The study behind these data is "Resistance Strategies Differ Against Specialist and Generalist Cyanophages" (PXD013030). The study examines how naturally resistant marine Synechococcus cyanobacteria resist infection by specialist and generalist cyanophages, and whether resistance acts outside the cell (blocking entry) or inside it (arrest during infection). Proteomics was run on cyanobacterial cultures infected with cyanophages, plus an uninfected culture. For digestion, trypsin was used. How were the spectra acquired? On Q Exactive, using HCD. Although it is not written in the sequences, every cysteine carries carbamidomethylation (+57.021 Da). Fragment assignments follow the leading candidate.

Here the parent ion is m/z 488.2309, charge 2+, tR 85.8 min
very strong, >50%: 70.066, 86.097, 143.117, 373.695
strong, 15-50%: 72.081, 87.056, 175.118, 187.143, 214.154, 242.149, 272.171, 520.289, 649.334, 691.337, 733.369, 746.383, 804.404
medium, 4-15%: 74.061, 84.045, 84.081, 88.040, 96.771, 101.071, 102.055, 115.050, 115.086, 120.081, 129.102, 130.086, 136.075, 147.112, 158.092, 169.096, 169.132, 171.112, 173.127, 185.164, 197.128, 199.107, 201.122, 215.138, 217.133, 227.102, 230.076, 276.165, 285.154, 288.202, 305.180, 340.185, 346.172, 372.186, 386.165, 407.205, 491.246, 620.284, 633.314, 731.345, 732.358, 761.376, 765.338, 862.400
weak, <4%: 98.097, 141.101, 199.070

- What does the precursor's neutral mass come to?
  Evaluating 2 × (m/z − 1.00728) gives 974.447 Da.

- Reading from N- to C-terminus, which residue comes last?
  Residue: arginine (R).

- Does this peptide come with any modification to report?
  Nope.

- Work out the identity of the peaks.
  y(1) = 175.118; y(2) = 276.165; y(3) = 407.205; y(4) = 520.289; y(5) = 649.334; y(6) = 746.383; y(6)^2 = 373.695; b(2) = 115.050; b(3) = 230.076; y(1)-NH3 = 158.092; a(2) = 87.056; int(PEL) = 340.185; imm P = 70.066; imm T = 74.061; imm E-H2O = 84.045; imm L/I = 86.097; imm D = 88.040; imm E = 102.055

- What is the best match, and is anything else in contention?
  GGDPELMTR [99%]

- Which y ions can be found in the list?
  y1, y2, y3, y4, y5 and y6.

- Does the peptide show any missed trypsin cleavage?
  There are none.

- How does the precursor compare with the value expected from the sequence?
  The mass error is -1.9 ppm, as the calculated m/z is 488.2318.